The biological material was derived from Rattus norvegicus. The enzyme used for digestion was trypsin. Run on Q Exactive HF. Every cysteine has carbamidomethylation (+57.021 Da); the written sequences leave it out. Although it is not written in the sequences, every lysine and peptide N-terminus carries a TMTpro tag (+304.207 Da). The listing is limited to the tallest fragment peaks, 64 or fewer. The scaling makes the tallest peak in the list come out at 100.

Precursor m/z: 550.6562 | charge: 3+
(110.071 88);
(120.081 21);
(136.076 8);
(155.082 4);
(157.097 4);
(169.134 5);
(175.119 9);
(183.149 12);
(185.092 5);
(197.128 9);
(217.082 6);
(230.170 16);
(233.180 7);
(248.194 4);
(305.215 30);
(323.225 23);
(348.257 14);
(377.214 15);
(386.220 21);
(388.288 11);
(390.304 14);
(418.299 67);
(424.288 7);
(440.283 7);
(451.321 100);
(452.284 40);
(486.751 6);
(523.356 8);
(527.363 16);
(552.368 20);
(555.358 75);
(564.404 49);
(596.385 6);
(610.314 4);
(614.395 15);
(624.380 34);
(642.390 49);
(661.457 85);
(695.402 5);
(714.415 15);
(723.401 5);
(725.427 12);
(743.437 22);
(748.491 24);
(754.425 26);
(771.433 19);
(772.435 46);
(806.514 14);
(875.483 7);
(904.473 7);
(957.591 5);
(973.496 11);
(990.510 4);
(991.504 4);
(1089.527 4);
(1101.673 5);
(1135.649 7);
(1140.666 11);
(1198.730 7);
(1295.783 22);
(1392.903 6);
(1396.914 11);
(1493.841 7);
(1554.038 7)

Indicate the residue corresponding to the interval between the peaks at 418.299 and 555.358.
The observed gap, 137.059, agrees with the residue mass of histidine (H), 137.059.

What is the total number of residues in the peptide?
The peptide is 9 residues long.

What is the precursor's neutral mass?
Multiplying (m/z − 1.00728) by 3 gives a neutral mass of 1648.947 Da.

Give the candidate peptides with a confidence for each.
IHSEMSPLK (firm, 99%)

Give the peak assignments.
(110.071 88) [immonium H];
(120.081 21) [?];
(136.076 8) [?];
(155.082 4) [?];
(157.097 4) [SP-CO internal];
(169.134 5) [?];
(175.119 9) [?];
(183.149 12) [?];
(185.092 5) [SP internal];
(197.128 9) [?];
(217.082 6) [SE internal];
(230.170 16) [?];
(233.180 7) [?];
(248.194 4) [?];
(305.215 30) [whole tag];
(323.225 23) [?];
(348.257 14) [?];
(377.214 15) [b4-H2O++];
(386.220 21) [b4++];
(388.288 11) [?];
(390.304 14) [a1+];
(418.299 67) [b1+];
(424.288 7) [?];
(440.283 7) [?];
(451.321 100) [y1+];
(452.284 40) [?];
(486.751 6) [?];
(523.356 8) [?];
(527.363 16) [a2+];
(552.368 20) [?];
(555.358 75) [b2+];
(564.404 49) [y2+];
(596.385 6) [?];
(610.314 4) [?];
(614.395 15) [a3+];
(624.380 34) [b3-H2O+];
(642.390 49) [b3+];
(661.457 85) [y3+];
(695.402 5) [?];
(714.415 15) [?];
(723.401 5) [?];
(725.427 12) [?];
(743.437 22) [a4+];
(748.491 24) [y4+];
(754.425 26) [?];
(771.433 19) [b4+];
(772.435 46) [?];
(806.514 14) [?];
(875.483 7) [?];
(904.473 7) [?];
(957.591 5) [?];
(973.496 11) [?];
(990.510 4) [?];
(991.504 4) [?];
(1089.527 4) [?];
(1101.673 5) [?];
(1135.649 7) [?];
(1140.666 11) [?];
(1198.730 7) [?];
(1295.783 22) [?];
(1392.903 6) [?];
(1396.914 11) [?];
(1493.841 7) [?];
(1554.038 7) [?]

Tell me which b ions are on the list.
b1, b2, b3 and b4.

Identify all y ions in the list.
y1, y2, y3 and y4.

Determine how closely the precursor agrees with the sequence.
Calculated m/z: 550.6562; error: 0.0 ppm.